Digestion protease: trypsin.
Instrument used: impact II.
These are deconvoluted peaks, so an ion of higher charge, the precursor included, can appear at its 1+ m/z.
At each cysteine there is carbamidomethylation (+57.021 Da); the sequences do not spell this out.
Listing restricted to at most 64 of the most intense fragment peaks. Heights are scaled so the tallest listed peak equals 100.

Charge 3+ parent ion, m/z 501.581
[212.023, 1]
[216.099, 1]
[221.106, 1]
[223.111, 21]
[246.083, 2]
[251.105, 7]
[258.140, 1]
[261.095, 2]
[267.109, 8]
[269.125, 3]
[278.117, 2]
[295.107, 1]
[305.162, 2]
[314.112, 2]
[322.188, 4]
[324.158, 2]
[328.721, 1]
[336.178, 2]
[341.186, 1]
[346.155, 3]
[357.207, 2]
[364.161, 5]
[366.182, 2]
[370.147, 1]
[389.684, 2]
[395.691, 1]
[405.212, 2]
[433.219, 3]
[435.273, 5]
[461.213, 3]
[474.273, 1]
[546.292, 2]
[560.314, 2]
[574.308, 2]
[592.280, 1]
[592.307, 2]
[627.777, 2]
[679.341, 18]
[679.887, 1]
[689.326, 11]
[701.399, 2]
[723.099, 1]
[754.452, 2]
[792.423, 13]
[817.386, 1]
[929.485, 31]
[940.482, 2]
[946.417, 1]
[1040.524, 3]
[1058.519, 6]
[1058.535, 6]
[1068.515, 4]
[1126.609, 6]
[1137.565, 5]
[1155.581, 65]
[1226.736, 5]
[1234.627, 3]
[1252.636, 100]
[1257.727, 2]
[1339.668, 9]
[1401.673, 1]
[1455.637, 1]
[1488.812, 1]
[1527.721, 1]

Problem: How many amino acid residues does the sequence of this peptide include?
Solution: 12 residues.

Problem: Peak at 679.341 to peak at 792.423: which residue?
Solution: Observed difference: 113.082. Matching residue: leucine or isoleucine (L/I). Residue mass: 113.084.

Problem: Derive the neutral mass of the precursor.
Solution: It is 1501.721 Da, since (m/z − 1.00728) × 3 gives that value.

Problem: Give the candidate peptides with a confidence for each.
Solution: YSPPEHIDEIFR
Conf.: 99%

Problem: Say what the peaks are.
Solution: 322.188 [y2], 435.273 [y3], 679.341 [y5], 792.423 [y6], 929.485 [y7], 1155.581 [y9], 1252.636 [y10], 1339.668 [y11], 251.105 [b2], 305.162 [y2-NH3], 1040.524 [y8-H2O], 1137.565 [y9-H2O], 1234.627 [y10-H2O], 461.213 [b8-H2O²⁺], 223.111 [a2], 267.109 [EH internal], 324.158 [PPE internal], 364.161 [PEH internal], 689.326 [PPEHID internal]